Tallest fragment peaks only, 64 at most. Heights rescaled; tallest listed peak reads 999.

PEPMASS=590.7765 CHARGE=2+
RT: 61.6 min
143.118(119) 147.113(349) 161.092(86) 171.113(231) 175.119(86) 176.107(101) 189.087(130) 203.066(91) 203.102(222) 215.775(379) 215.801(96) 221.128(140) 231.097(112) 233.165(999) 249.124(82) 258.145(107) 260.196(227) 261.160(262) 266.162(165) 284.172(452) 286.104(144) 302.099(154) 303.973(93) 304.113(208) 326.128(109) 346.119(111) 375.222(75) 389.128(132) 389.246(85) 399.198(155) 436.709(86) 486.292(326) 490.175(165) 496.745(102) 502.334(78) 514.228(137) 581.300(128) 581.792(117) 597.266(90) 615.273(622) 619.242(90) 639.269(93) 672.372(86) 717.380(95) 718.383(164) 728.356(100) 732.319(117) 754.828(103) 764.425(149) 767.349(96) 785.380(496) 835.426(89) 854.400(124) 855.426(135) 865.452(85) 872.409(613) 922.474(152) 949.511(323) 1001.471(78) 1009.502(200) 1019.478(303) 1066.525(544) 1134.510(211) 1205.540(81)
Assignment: C(cam)GQYWPLEK
Confidence: fairly confident
PTMs: carbamidomethylation on C1 | Chemical formula: C54H77N13O15S | Theoretical neutral mass: 1179.5383 Da | Precursor mass error: +0.1 ppm | Backbone bonds with an ion: 4 of 8 | From protein: protein-tyrosine-phosphatase (PTPN9, F1N6W1) | Protein's organism: Bos taurus | Order not shown by the fragments: C1-Q3, P6-E8
Matched peaks: 147.113 (y1), 486.292 (y4), 346.119 (b3), 258.145 (y2-18), 672.372 (y5)
Probably co-isolated: IFTSDADFSGITDDHK, charge 3, m/z 590.27; its peaks: 261.160 (b2), 284.172 (y2), 399.198 (y3), 514.228 (y4), 615.273 (y5), 728.356 (y6), 785.380 (y7), 872.409 (y8), 1019.478 (y9), 1134.510 (y10), 1205.540 (y11)

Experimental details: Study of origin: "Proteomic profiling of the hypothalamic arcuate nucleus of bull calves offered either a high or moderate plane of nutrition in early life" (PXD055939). The sample was taken from Bos taurus. Sample conditions: material: hypothalamic arcuate nucleus. The peptides result from digestion with trypsin. Fragment spectra were generated by HCD and measured on Q Exactive HF.